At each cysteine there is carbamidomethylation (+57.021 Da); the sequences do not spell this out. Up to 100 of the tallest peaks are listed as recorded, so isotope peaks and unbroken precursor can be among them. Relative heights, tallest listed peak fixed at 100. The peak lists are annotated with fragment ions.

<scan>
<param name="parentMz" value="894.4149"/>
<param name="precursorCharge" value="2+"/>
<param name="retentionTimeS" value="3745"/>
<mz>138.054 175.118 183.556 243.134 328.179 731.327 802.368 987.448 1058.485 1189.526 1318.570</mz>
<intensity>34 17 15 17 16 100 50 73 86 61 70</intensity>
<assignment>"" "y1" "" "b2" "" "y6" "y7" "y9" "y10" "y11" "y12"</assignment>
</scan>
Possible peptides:
* LEAGVEMAGQAPSQEDR	99%
Modified residues: none; Molecular formula: C72H118N22O29S; Theoretical neutral mass: 1786.8156 Da; Precursor error: -0.2 ppm; Cleavages seen: 8 of 16; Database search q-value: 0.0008; Neutral mass: 1786.815 Da; Peptide ends: one end was not made by the enzyme; Residues the ladder does not order: L1-E2, A3-V5, G9-Q10, P12-D16

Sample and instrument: The digest was prepared with trypsin. The peptides were measured on Q Exactive Plus.